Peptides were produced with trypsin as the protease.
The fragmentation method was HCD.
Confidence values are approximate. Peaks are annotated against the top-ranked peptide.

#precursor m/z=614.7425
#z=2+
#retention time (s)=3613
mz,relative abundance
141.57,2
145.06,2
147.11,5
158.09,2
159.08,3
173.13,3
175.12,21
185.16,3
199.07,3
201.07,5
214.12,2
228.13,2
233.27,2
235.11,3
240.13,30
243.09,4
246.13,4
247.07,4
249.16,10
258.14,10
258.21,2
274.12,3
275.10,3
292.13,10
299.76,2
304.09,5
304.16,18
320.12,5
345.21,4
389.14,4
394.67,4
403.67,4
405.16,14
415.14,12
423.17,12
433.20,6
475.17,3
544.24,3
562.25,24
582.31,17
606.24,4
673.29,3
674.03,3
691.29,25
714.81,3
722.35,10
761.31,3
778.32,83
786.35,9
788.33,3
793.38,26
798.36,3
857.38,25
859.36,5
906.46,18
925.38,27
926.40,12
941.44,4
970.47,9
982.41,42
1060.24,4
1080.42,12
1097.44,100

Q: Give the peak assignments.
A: y9 1097.44, y6 778.32, y8 982.41, y7 925.38, y5 691.29, y4 562.25, y1 175.12, y2 304.16, y9-NH3 1080.42, internal GFS 292.13, y3 433.20, b3 304.09, internal N(deam)GF 320.12, b2 247.07, y4-H2O 544.24, internal GFS-H2O 274.12, internal SEEE 475.17, internal FS 235.11, y1-NH3 158.09

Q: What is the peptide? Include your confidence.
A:
1) MN(deam)GFSEEEER [99%]

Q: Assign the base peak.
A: m/z 1097.44 is identified as y9, representing the last 9 residues (NGFSEEEER), charge 1+.

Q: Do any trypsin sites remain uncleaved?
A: Missed sites: 0.

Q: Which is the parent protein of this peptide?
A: RNA polymerase sigma-54 factor (AZI86_10355, A0A150WT52, Bdellovibrio bacteriovorus), residues 137 to 146; the same sequence is also encoded elsewhere (other genes: 2).

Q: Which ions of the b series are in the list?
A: b2 and b3.